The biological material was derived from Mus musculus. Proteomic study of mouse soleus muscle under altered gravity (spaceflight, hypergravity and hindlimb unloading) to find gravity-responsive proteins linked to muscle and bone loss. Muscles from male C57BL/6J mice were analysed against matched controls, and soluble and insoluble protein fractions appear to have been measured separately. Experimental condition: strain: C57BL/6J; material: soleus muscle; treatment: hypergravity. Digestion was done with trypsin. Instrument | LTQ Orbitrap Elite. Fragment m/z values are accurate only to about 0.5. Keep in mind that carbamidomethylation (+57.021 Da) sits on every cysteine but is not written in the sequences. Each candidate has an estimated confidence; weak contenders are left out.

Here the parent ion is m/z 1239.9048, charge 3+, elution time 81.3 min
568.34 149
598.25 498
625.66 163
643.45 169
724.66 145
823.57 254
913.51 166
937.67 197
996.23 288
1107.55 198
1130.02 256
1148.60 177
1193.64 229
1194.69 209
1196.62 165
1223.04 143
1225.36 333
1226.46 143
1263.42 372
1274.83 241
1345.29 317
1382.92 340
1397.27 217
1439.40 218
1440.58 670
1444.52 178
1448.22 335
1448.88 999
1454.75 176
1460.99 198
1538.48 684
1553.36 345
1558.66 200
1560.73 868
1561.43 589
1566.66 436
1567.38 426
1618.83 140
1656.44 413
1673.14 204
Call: no reliable match
Neutral mass: 3716.693 Da